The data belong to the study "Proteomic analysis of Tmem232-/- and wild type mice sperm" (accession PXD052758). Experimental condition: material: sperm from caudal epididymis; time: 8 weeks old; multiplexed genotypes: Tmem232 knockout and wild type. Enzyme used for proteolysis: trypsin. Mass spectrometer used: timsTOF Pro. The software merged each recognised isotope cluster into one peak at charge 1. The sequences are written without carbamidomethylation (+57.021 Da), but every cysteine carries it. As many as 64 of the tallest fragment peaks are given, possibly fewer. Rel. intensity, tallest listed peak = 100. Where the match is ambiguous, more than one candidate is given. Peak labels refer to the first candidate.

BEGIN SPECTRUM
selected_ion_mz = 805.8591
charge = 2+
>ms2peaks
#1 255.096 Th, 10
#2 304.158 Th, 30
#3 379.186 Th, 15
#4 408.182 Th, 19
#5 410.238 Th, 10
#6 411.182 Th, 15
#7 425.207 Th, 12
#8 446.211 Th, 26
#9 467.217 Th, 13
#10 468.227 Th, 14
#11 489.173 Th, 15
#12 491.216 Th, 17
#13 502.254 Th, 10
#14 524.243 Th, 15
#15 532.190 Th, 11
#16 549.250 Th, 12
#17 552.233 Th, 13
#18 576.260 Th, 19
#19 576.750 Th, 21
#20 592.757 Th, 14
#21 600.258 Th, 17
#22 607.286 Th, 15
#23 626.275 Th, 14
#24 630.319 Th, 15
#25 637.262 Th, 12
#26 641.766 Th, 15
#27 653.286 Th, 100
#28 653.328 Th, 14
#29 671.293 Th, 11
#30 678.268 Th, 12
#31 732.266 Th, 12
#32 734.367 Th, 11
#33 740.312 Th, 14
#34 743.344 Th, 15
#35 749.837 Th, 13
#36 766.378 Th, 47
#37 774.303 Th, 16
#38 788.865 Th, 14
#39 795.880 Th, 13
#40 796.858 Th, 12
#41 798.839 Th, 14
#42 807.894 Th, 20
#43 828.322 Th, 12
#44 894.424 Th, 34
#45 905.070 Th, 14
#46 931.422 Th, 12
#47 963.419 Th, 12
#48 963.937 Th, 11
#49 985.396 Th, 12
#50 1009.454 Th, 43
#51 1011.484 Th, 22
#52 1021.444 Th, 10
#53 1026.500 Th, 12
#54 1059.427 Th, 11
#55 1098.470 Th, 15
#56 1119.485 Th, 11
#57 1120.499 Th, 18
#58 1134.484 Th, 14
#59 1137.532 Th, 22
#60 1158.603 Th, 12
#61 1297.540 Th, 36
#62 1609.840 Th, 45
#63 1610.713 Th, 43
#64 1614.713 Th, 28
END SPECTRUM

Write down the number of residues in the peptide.
13 amino acid residues.

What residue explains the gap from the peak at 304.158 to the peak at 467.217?
The two peaks differ by 163.059; this matches tyrosine (Y), residue mass 163.063.

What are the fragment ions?
y2 +ER	304.158
y3 +Y	467.217
y4 +G	524.243
y5 +Q[Deamidated]	653.286
y6 +L	766.378
y7 +Q	894.424
y8 +D	1009.454
y10 +CQ	1297.540
y9-H2O	1119.485
y9-NH3	1120.499
y12-H2O++	740.312
b7-NH3	828.322
parent-H2O++	796.858
internal-AECQ	489.173

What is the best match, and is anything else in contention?
1. LAECQDQLQ[Deamidated]GYER, secure

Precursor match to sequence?
Error in ppm: -0.4 (calculated m/z 805.8594).

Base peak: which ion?
That peak, m/z 653.286, is y5: the last 5 residues (QGYER), charge 1+.

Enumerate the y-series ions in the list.
y2, y3, y4, y5, y6, y7, y8 and y10.

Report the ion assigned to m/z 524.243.
The signal at m/z 524.243 is annotated y4: the last 4 residues (GYER), charge 1+.